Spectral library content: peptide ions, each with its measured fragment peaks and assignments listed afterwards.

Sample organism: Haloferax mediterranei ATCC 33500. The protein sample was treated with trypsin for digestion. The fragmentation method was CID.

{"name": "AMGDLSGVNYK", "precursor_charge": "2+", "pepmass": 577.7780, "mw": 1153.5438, "ms2": [[86.097,0.172,"immonium L/I"],[104.052,0.095,"immonium M"],[127.086,0.387],[147.110,0.074,"y1"],[159.078,0.079],[175.088,1.000,"a2"],[176.096,0.100],[187.064,0.088],[203.084,0.714,"b2"],[244.099,0.058],[250.117,0.071],[260.105,0.102,"b3"],[304.099,0.154],[311.176,0.056],[357.175,0.057],[358.162,0.095],[395.183,0.066],[407.190,0.081,"y3-17"],[419.683,0.065],[424.213,0.065,"y3"],[460.225,0.138],[476.754,0.103],[485.744,0.066],[488.220,0.144,"b5"],[523.286,0.075,"y4"],[524.258,0.102],[529.245,0.060],[542.257,0.212,"y10(2+)"],[547.250,0.062],[556.250,0.114],[563.529,0.091],[568.759,0.109],[580.303,0.277,"y5"],[587.759,0.097],[667.336,0.202,"y6"],[780.423,0.096,"y7"],[781.409,0.175],[927.478,0.063],[952.473,0.694,"y9"],[1008.426,0.089,"b10"]]}
Conf.: 99%

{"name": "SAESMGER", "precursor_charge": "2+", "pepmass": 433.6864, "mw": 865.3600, "ms2": [[56.048,0.063],[60.046,0.143],[102.055,0.399,"immonium E"],[131.081,0.976,"a2"],[140.070,0.072],[141.068,0.120,"b2-18"],[157.103,0.081],[158.094,0.076,"y1-17"],[159.076,1.000,"b2"],[160.073,0.080],[171.073,0.132],[173.092,0.093,"int(AE-28)"],[175.118,0.254,"y1"],[201.085,0.065,"int(AE)"],[222.043,0.059],[246.616,0.159,"y4(2+)"],[252.091,0.085],[288.119,0.189,"b3"],[288.471,0.059],[312.097,0.070],[330.113,0.065],[345.640,0.060],[354.653,0.074,"y6(2+)"],[361.177,0.176,"y3"],[375.145,0.075,"b4"],[381.167,0.083,"y7-18(2+)"],[387.125,0.060],[402.146,0.055],[416.187,0.096],[417.149,0.055],[424.674,0.089,"precursor-18(2+)"],[425.173,0.233,"precursor-17(2+)"],[492.225,0.098,"y4"],[493.213,0.064],[516.176,0.090],[579.247,0.386,"y5"],[580.264,0.094],[666.219,0.070],[690.277,0.090,"y6-18"],[708.298,0.634,"y6"]]}
Conf.: 99%

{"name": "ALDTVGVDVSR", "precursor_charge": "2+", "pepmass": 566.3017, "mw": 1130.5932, "ms2": [[86.096,0.318,"immonium L/I"],[140.063,0.117],[157.132,1.000,"a2"],[183.111,0.192,"int(TV-18)"],[185.127,0.788,"b2"],[201.123,0.135,"int(TV)"],[229.118,0.110,"int(LD)"],[239.176,0.121],[244.165,0.276],[262.148,0.090,"y2"],[270.095,0.088],[296.164,0.089],[298.145,0.094],[300.156,0.391,"b3"],[328.108,0.086],[343.198,0.096],[361.207,0.084],[365.177,0.120],[371.950,0.087],[387.188,0.088],[401.202,0.430,"b4"],[437.233,0.102],[454.235,0.139],[455.245,0.098],[456.217,0.087],[476.237,0.136,"y4"],[477.234,0.136],[482.258,0.260,"b5-18"],[484.935,0.112],[500.270,0.210,"b5"],[557.296,0.255,"b6"],[575.308,0.101,"y5"],[614.715,0.112],[632.332,0.944,"y6"],[632.453,0.114],[731.395,0.370,"y7"],[732.416,0.089],[832.450,0.477,"y8"],[833.442,0.109],[947.486,0.568,"y9"]]}
Conf.: 99%

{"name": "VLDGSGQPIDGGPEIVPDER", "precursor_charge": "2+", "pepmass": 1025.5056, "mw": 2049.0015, "ms2": [[175.116,0.112,"y1"],[186.085,0.082,"int(GQ)"],[213.159,0.078,"b2"],[304.162,0.340,"y2"],[335.127,0.059],[403.425,0.068],[419.183,0.052,"y3"],[445.161,0.140],[472.232,0.064,"b5"],[516.240,1.000,"y4"],[517.233,0.063],[544.235,0.052],[615.310,0.340,"y5"],[616.282,0.064],[622.276,0.058],[640.286,0.051,"b7-17"],[657.317,0.357,"b7"],[697.340,0.056,"y13(2+)"],[728.387,0.081,"y6"],[761.369,0.049,"y14(2+)"],[778.385,0.048],[781.361,0.050,"y15-17(2+)"],[833.387,0.063,"y16(2+)"],[867.448,0.051,"b9"],[923.974,0.063],[954.485,0.060,"y8"],[982.472,0.091,"b10"],[983.497,0.053],[1011.504,0.052,"y9"],[1016.496,0.056,"precursor-18(2+)"],[1017.024,0.126],[1039.471,0.061],[1068.512,0.099,"y10"],[1183.556,0.069,"y11"],[1185.548,0.053],[1393.689,0.288,"y13"],[1435.697,0.127,"b15"],[1516.731,0.071,"b16-18"],[1534.774,0.182,"b16"],[1535.752,0.149]]}
Conf.: 99%